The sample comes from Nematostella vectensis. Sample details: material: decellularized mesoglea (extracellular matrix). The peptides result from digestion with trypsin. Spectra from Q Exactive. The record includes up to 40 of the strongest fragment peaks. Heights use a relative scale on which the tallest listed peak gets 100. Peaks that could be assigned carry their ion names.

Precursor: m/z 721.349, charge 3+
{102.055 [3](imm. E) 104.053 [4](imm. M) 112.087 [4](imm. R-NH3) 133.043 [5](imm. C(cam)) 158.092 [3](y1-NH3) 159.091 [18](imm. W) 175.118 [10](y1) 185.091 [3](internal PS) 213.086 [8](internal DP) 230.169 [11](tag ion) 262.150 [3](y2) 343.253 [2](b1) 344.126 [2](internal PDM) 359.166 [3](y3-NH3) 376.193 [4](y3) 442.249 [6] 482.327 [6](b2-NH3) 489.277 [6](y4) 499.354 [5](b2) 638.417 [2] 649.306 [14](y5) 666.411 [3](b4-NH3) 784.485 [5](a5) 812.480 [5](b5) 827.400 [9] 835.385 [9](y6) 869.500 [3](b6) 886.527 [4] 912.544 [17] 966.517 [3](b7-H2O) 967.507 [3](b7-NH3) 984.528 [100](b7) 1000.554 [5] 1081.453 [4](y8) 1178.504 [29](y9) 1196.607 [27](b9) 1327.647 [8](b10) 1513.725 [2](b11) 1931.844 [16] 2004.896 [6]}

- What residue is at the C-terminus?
  That is arginine (R).

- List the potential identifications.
  1. [TMT6plex]-LRPSEGDPDMWC[Carbamidomethyl]LNSR, 0.99

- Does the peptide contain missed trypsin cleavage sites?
  No, none.

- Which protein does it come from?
  Uncharacterized protein (NEMVEDRAFT_v1g241091, A7RW23), residues 148 to 163.